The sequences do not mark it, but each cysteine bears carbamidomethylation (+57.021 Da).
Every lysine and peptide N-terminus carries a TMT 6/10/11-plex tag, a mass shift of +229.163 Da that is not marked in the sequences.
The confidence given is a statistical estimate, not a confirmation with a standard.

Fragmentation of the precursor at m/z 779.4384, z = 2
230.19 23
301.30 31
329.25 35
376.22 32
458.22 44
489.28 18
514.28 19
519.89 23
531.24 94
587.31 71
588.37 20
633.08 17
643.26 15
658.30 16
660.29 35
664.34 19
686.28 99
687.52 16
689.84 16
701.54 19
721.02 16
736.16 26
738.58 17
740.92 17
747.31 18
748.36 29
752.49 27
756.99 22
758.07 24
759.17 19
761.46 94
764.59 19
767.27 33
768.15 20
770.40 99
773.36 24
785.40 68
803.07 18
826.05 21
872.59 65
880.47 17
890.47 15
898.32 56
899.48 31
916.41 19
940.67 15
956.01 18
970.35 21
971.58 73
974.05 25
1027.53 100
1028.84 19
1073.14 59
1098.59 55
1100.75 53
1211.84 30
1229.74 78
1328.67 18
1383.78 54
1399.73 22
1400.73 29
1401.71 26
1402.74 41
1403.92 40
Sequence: VEEVVLEAIGDR
Estimated probability: 99%
Chemical formula: C65[13C]4H117N16[15N]O23
Calculated mass: 1556.8613 Da
Backbone bonds with an ion: 9 of 11
From protein: Paralemmin-3 (PALM3, A6NDB9)
Organism: Homo sapiens
Observed mass: 1556.862 Da
Residues the ladder does not order: I9-D11
What each peak is:
301.30: a1
329.25: b1
458.22: b2
514.28: y5-NH3
531.24: y5
587.31: b3
588.37: b3 13C
643.26: y6-NH3
658.30: a4
660.29: y6
686.28: b4
770.40: parent-H2O^2+
773.36: y7
785.40: b5
872.59: y8
880.47: b6-H2O
971.58: y9
1027.53: b7
1098.59: b8
1100.75: y10
1229.74: y11
1383.78: b11

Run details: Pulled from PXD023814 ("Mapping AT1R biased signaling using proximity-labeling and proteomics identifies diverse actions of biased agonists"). Sample organism: Homo sapiens. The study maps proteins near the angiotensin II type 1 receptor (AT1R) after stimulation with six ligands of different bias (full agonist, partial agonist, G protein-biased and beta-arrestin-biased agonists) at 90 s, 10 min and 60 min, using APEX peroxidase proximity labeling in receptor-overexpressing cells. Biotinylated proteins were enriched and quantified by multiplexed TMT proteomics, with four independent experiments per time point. Digestion of the proteins employed trypsin. The peptide ions were fragmented by CID. Fragments were measured at unit resolution, so match them within 0.5 m/z.